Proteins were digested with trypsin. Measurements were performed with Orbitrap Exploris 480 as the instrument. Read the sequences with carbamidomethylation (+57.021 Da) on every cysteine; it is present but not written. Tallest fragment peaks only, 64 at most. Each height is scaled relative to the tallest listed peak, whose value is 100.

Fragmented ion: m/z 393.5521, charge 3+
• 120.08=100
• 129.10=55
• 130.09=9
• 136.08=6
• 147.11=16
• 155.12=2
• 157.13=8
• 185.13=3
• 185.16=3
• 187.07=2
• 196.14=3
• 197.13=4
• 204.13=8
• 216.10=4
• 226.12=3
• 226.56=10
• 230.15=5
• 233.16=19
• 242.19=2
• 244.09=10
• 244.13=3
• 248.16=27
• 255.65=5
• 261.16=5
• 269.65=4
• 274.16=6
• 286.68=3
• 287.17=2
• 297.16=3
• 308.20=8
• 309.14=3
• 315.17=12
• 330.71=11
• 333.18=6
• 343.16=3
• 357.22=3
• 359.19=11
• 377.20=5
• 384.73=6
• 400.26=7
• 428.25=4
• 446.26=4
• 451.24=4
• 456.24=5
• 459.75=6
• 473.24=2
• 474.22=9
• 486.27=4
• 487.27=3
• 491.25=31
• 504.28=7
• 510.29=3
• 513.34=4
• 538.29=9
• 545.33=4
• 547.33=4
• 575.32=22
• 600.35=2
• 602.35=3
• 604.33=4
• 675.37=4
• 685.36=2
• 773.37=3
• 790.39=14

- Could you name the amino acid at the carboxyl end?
  Lysine [K].

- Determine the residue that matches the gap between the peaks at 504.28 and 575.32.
  The gap amounts to 71.04; the matching residue is alanine (A) at residue mass 71.04.

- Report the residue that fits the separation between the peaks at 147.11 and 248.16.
  The step is 101.05; threonine (T) has residue mass 101.05 and matches it.

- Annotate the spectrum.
  147.11: y1
248.16: y2
377.20: y3
491.25: y4
604.33: y5
675.37: y6
790.39: y7
459.75: y8(2+)
261.16: b2
504.28: b4
575.32: b5
129.10: y1-18
130.09: y1-17
230.15: y2-18
359.19: y3-18
473.24: y4-18
474.22: y4-17
773.37: y7-17
451.24: y8-17(2+)
486.27: b4-18
244.13: b4-17(2+)
233.16: a2
547.33: a5
157.13: internal AI-28
185.13: internal AI
187.07: internal DA
216.10: internal NE-28
242.19: internal LK
244.09: internal NE
315.17: internal KDA
357.22: internal LKD
428.25: internal LKDA
120.08: immonium F

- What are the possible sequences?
    FLKDAINETK (confidence 0.99)

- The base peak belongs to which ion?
  m/z 120.08 is identified as immonium F, representing the immonium ion of phenylalanine.